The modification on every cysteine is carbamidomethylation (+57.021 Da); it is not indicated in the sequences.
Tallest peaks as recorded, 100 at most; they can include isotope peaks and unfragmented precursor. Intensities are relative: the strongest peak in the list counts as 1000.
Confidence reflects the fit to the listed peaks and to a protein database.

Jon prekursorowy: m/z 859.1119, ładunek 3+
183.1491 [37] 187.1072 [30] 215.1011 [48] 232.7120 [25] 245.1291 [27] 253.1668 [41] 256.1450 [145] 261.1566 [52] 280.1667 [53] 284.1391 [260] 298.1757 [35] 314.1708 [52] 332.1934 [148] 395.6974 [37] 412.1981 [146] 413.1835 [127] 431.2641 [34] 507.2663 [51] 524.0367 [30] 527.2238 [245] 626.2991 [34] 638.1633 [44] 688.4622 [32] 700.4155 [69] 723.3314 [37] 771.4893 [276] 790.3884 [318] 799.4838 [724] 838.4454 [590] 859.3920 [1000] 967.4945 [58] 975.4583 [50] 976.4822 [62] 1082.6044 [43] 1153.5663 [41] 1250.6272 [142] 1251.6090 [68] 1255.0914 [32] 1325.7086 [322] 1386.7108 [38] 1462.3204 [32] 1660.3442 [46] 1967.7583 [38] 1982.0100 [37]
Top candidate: LRPAYVVPWQDPWEPFYVAGGK
Probability correct: 0.99
Elemental formula: C126H175N29O30; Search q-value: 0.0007; Protein: Beta-1,4-glucuronyltransferase 1 (B4GAT1, O43505); Protein positions: 313-334; Neutral mass: 2574.314 Da; Specificity: one end was not made by the enzyme; Order taken from the database: L1-V6, P8-W9, Q10-D11, P15-F16, G20-K22
Fragment matches: y2-NH3 = 187.1072; PF internal = 245.1291; b2-NH3 = 253.1668; PW-CO internal = 256.1450; y3 = 261.1566; PW internal = 284.1391; y4 = 332.1934; PWQ internal = 412.1981; PWE internal = 413.1835; y5 = 431.2641; PWQD internal = 527.2238; b6 = 700.4155; a7 = 771.4893; b7 = 799.4838; y8 = 838.4454; y9 = 967.4945; b9 = 1082.6044; y10 = 1153.5663; y11 = 1250.6272; b11 = 1325.7086; b16 = 1982.0100

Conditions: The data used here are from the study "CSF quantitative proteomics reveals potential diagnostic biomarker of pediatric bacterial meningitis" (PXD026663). Biological source: Homo sapiens. Conditions of this sample: material: cerebrospinal fluid. Digestion: trypsin. MS used: Q Exactive. Peaks come from MaxQuant's processed lists, in which most multiply charged fragments are given as 1+.